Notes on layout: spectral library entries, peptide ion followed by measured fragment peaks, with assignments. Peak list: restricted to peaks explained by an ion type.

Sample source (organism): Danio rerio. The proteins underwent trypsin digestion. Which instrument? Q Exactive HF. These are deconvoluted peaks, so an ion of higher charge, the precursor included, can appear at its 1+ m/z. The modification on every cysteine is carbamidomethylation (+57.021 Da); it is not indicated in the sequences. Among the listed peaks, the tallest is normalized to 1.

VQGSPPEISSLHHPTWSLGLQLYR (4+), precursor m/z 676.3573
MZ 200.141; relInt 0.11; id a2 | MZ 201.124; relInt 0.11; id internal IS | MZ 211.108; relInt 0.15; id b2-17 | MZ 228.135; relInt 0.30; id b2 | MZ 324.154; relInt 0.10; id internal PPE | MZ 338.185; relInt 0.07; id y2 | MZ 451.270; relInt 0.09; id y3 | MZ 579.327; relInt 0.23; id y4 | MZ 692.404; relInt 0.07; id y5 | MZ 695.336; relInt 0.06; id b7
MZ 745.388; relInt 0.07; id y19^3 | MZ 749.440; relInt 0.58; id y6 | MZ 862.515; relInt 0.15; id y7 | MZ 949.556; relInt 0.17; id y8 | MZ 1004.539; relInt 0.09; id y17^2 | MZ 1135.632; relInt 0.15; id y9 | MZ 1333.728; relInt 0.82; id y11 | MZ 1453.754; relInt 0.07; id y12-17 | MZ 1894.991; relInt 0.30; id y16 | MZ 2234.177; relInt 0.56; id y19
MZ 2313.208; relInt 0.10; id y20-18 | MZ 2331.226; relInt 1.00; id y20
Reliability: firm

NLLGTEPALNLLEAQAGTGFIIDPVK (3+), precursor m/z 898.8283
MZ 197.128; relInt 0.07; id internal PV | MZ 199.181; relInt 0.05; id internal LL-28 | MZ 200.104; relInt 0.11; id internal AQ | MZ 200.140; relInt 0.33; id a2 | MZ 215.139; relInt 0.07; id internal LE-28 | MZ 227.176; relInt 0.08; id internal LL | MZ 228.135; relInt 0.29; id b2 | MZ 243.134; relInt 0.11; id internal LE | MZ 272.161; relInt 0.05; id internal LGT | MZ 282.181; relInt 0.09; id internal PAL
MZ 341.219; relInt 0.30; id b3 | MZ 343.236; relInt 0.45; id y3 | MZ 396.225; relInt 0.04; id internal PALN | MZ 458.263; relInt 0.24; id y4 | MZ 499.290; relInt 0.09; id b5 | MZ 509.308; relInt 0.12; id internal PALNL | MZ 571.345; relInt 0.12; id y5 | MZ 610.325; relInt 0.05; id b6-18 | MZ 628.328; relInt 0.13; id b6 | MZ 684.432; relInt 0.09; id y6
MZ 779.384; relInt 0.05; id b8-17 | MZ 796.422; relInt 0.13; id b8 | MZ 831.503; relInt 0.06; id y7 | MZ 888.521; relInt 0.22; id y8 | MZ 891.495; relInt 0.09; id b9-18 | MZ 892.473; relInt 0.09; id b9-17 | MZ 909.494; relInt 0.14; id b9 | MZ 989.560; relInt 0.18; id y9 | MZ 1006.532; relInt 0.07; id b10-17 | MZ 1023.541; relInt 0.25; id b10
MZ 1028.579; relInt 0.06; id y10-18 | MZ 1046.587; relInt 1.00; id y10 | MZ 1099.609; relInt 0.05; id y11-18 | MZ 1117.630; relInt 0.32; id y11 | MZ 1119.603; relInt 0.08; id b11-17 | MZ 1136.624; relInt 0.19; id b11 | MZ 1228.641; relInt 0.05; id y12-17 | MZ 1245.684; relInt 0.13; id y12 | MZ 1316.707; relInt 0.22; id y13 | MZ 1427.742; relInt 0.05; id y14-18
MZ 1445.765; relInt 0.15; id y14
Reliability: firm

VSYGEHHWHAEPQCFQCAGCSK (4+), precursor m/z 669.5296
MZ 187.107; relInt 0.07; id b2 | MZ 201.087; relInt 0.05; id internal AE | MZ 226.119; relInt 0.16; id internal PQ | MZ 234.144; relInt 0.12; id y2 | MZ 276.134; relInt 0.06; id internal FQ | MZ 280.112; relInt 0.09; id internal CF-28 | MZ 289.097; relInt 0.07; id internal QC | MZ 308.104; relInt 0.04; id internal CF | MZ 386.149; relInt 0.08; id internal PQC | MZ 394.173; relInt 0.09; id y3
MZ 396.661; relInt 0.03; id y7-18^2 | MZ 451.198; relInt 0.34; id y4 | MZ 522.232; relInt 0.40; id y5 | MZ 567.247; relInt 0.04; id b9^2 | MZ 602.764; relInt 0.05; id b10^2 | MZ 665.238; relInt 0.06; id y6-17 | MZ 682.266; relInt 0.90; id y6 | MZ 715.822; relInt 0.11; id b12^2 | MZ 792.325; relInt 0.08; id y7-18 | MZ 793.297; relInt 0.46; id y7-17
MZ 810.332; relInt 0.32; id y7 | MZ 851.347; relInt 0.05; id b14-17^2 | MZ 957.386; relInt 0.11; id y8 | MZ 978.441; relInt 0.04; id b8-18 | MZ 996.442; relInt 0.07; id b8 | MZ 997.448; relInt 0.08; id b8+i | MZ 1204.517; relInt 0.09; id b10 | MZ 1333.570; relInt 1.00; id b11 | MZ 1558.682; relInt 0.87; id b13 | MZ 1690.725; relInt 0.17; id a14
MZ 1718.718; relInt 0.29; id b14 | MZ 1865.801; relInt 0.11; id b15
Reliability: firm

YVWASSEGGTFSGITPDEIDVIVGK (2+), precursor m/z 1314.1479
MZ 204.135; relInt 0.27; id y2 | MZ 235.144; relInt 0.08; id a2 | MZ 258.123; relInt 0.09; id internal WA | MZ 263.139; relInt 0.13; id b2 | MZ 303.203; relInt 0.35; id y3 | MZ 328.187; relInt 0.05; id internal IDV | MZ 342.129; relInt 0.05; id internal PDE | MZ 345.154; relInt 0.10; id internal WAS | MZ 416.286; relInt 0.41; id y4 | MZ 449.220; relInt 0.31; id b3
MZ 455.214; relInt 0.07; id internal PDEI | MZ 515.354; relInt 0.17; id y5 | MZ 520.257; relInt 0.31; id b4 | MZ 570.238; relInt 0.21; id internal PDEID | MZ 607.289; relInt 0.12; id b5 | MZ 630.382; relInt 0.21; id y6 | MZ 669.308; relInt 0.14; id internal PDEIDV | MZ 676.305; relInt 0.10; id b6-18 | MZ 743.463; relInt 0.08; id y7 | MZ 805.350; relInt 0.09; id b7-18
MZ 823.362; relInt 0.08; id b7 | MZ 872.501; relInt 0.09; id y8 | MZ 880.377; relInt 0.04; id b8 | MZ 1020.440; relInt 0.06; id b10-18 | MZ 1038.447; relInt 0.05; id b10 | MZ 1084.591; relInt 1.00; id y10 | MZ 1167.511; relInt 0.10; id b11-18 | MZ 1185.638; relInt 0.86; id y11 | MZ 1272.564; relInt 0.03; id b12 | MZ 1298.701; relInt 0.06; id y12
MZ 1355.743; relInt 0.39; id y13 | MZ 1442.776; relInt 0.22; id y14 | MZ 1525.690; relInt 0.08; id b15-18 | MZ 1589.837; relInt 0.28; id y15 | MZ 1690.880; relInt 0.11; id y16 | MZ 1804.953; relInt 0.15; id y18 | MZ 2021.017; relInt 0.09; id y20 | MZ 2108.043; relInt 0.04; id y21
Reliability: firm